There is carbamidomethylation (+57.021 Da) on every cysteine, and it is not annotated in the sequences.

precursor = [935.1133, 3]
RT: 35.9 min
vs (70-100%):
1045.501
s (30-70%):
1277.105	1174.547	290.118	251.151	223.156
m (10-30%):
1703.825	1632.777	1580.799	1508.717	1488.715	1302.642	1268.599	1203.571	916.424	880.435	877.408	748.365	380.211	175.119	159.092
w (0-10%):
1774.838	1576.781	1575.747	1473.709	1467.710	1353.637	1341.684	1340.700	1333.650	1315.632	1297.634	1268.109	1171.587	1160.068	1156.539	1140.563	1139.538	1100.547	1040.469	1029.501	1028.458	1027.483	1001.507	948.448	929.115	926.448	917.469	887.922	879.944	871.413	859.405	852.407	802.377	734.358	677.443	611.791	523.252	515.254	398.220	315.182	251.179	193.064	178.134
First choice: HLFSSTENLAAGSWKEPAEGGGLSSDR
Conf.: 0.99
PTMs: none
Matched intensity: 79%
Bond coverage: 18 of 26
Protein match: Rab11 family-interacting protein 1 (RAB11FIP1, Q6WKZ4)
Taxon: Homo sapiens
Neutral mass: 2802.318 Da
Residues the ladder does not order: S5-E7, G20-D26
Peaks accounted for:
1045.501	y11+
251.151	b2+
223.156	a2+
1174.547	y12+
1277.105	y25++
1302.642	y13+
175.119	y1+
748.365	y8+
380.211	b3-H2O+
1632.777	y16+
1203.571	y24++
1703.825	y17+
916.424	b8+
1268.599	y25-NH3++
877.408	y9+
1488.715	y14+
159.092	immonium W
1315.632	b13+
1774.838	y18+
1100.547	b10+
1333.650	y26++
1156.539	y12-H2O+
1029.501	b9+
398.220	b3+
1171.587	b11+
1001.507	y20++
948.448	y10+
1160.068	y23++
1575.747	y15+
871.413	b16-NH3++
1297.634	b13-H2O+
802.377	b7+
1027.483	y11-H2O+
515.254	b9++
1268.109	y25-H2O++
887.922	y18++
852.407	y17++
879.944	b16++
1028.458	y11-NH3+
315.182	int WK
929.115	prec-H2O+++
523.252	y11++
859.405	y9-H2O+

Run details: The sample was sourced from Homo sapiens. Conditions of this sample: strain: HEK-293T; material: cells; genotype: Flag-CDK4 overexpression; treatment: anti-Flag immunoprecipitation; time: 48 h after transfection; extract: Flag M2-agarose pull-down, SDS-PAGE. The enzyme used for digestion was trypsin. Acquired on Orbitrap Fusion Lumos with HCD.